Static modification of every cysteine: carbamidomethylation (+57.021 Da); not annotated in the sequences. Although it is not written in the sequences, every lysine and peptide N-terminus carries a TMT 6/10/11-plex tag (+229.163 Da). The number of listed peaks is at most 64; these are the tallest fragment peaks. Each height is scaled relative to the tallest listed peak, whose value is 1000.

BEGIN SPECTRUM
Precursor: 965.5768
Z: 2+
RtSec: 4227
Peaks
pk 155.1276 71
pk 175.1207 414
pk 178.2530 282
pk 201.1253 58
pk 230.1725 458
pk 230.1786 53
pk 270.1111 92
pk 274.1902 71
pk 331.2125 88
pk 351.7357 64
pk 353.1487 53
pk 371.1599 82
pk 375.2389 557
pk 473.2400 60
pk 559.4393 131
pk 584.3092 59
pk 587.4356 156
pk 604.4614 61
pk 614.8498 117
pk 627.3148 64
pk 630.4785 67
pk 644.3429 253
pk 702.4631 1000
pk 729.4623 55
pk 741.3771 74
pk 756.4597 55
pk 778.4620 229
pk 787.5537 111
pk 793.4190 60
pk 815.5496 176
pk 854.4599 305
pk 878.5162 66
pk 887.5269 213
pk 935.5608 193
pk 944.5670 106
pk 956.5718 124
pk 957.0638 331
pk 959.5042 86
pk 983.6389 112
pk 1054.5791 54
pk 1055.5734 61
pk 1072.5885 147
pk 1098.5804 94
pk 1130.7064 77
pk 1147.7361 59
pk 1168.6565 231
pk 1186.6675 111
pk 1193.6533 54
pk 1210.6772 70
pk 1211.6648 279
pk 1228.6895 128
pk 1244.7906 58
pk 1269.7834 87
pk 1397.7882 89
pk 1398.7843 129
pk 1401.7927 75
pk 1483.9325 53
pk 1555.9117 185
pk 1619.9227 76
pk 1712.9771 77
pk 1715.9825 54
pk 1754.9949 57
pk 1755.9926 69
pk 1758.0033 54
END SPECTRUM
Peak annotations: y1 +R (175.1207), y2 +V (274.1902), y3 +T (375.2389), y6 +PGD (644.3429), y11 (1228.6895), y11^2+ (614.8498), b1 +K (587.4356), b2 +D (702.4631), b3 +L (815.5496), b5 +PA (983.6389), b6 +F (1130.7064), b10 (1555.9117), b10^2+ (778.4620), b12^2+ +TV (878.5162), y4-NH3 (473.2400), y6-NH3 (627.3148), y10-NH3 (1098.5804), y11-H2O (1210.6772), y11-NH3 (1211.6648), b7-NH3 (1269.7834), a1 (559.4393), a3 (787.5537), p-H2O^2+ (956.5718), p-NH3^2+ (957.0638), int TV (201.1253), int PGD (270.1111), int PGDT (371.1599), tag ion (230.1725)
Candidate peptides:
1. KDLPAFRPGDTVR (confidence 0.99)
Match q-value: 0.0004
From protein: Large ribosomal subunit protein bL19 (rplS, B8FRL1)
Residues: 14-26
Species: Desulfitobacterium hafniense
Precursor neutral mass: 1929.139 Da
Stretches of unproven order: P4-A5, P8-D10

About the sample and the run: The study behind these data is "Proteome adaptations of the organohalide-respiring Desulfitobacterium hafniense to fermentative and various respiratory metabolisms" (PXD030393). Organism: Desulfitobacterium hafniense DCB-2. Recorded for this sample: strain: DCB-2; material: cells; extract: OFF-Gel peptide fraction; fraction: 12. The proteins were cleaved with trypsin. Peptides were fragmented with HCD and the spectra were recorded on Orbitrap Fusion Lumos.